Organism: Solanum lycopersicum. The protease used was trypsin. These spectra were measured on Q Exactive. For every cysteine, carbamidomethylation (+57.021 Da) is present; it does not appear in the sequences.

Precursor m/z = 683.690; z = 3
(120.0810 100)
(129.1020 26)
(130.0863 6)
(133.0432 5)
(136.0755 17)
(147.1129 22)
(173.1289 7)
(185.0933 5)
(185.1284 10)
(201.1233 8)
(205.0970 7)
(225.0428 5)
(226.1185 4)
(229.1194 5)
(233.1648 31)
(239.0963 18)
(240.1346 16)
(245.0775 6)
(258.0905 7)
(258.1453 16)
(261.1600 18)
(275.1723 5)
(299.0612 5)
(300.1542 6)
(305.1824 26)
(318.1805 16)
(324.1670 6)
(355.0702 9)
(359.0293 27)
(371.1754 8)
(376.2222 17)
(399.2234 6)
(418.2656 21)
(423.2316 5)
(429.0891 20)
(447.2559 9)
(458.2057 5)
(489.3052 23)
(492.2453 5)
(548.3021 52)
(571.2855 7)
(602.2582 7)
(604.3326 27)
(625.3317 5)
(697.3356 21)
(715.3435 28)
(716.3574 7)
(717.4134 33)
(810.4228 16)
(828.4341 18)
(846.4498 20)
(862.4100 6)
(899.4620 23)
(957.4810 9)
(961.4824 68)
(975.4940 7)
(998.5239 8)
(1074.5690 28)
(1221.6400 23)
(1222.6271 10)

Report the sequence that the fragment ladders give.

Precursor at m/z 683.690 and 3+, hence neutral mass 2048.048 Da.

y ions, from the C-terminus, starting at water plus a proton (19.018):
y1 147.1129: +128.0951 = K
y3 305.1824: +158.0695 = possibly A + S, or G + T (order not shown)
y4 418.2656: +113.0832 = L/I
y5 489.3052: +71.0396 = A
y6 604.3326: +115.0274 = D
y7 717.4134: +113.0808 = L/I
y8 846.4498: +129.0364 = E
y9 961.4824: +115.0326 = D
y10 1074.5690: +113.0866 = L/I
y11 1221.6400: +147.0710 = F
Subtract the last y ion from the whole peptide (MH+): 827.42 = an unassigned stretch

Reading the b ions from the N-terminus, with a proton (1.007) as the start:
b2 258.1453: +257.1380 = possibly E + K, or R + T (order not shown)
b? 602.2582: +344.1129 = an unassigned stretch
b? 715.3435: +113.0853 = L/I
b? 828.4341: +113.0906 = L/I
b? 975.4940: +147.0599 = F

What the steps support is <257.1380><344.1129>LLFLDELDAL<158.0695>K; they leave the rest open. Each L may be isoleucine.

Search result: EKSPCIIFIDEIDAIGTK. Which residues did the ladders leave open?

- EK: calculated 257.138, observed 257.1380
- SPC(cam): calculated 344.115, observed 344.1129
- GT: calculated 158.069, observed 158.0695
Its calculated mass is 2048.050 Da, and the precursor gives 2048.048.

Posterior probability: 0.99
Labelled peaks:
mz,ion
147.1129,y1
305.1824,y3
418.2656,y4
489.3052,y5
604.3326,y6
717.4134,y7
846.4498,y8
961.4824,y9
1074.5690,y10
1221.6400,y11
258.1453,b2
602.2582,b5
715.3435,b6
828.4341,b7
975.4940,b8
129.1020,y1-H2O
130.0863,y1-NH3
201.1233,y4-NH3^2
240.1346,b2-H2O
697.3356,b6-H2O
810.4228,b7-H2O
957.4810,b8-H2O
185.0933,int SP
185.1284,int AI
229.1194,int ID
233.1648,int IF-CO
245.0775,int DE
258.0905,int PC
261.1600,int IF
300.1542,int IDA
371.1754,int PCI
458.2057,int SPCI
120.0810,imm. F
133.0432,imm. C(cam)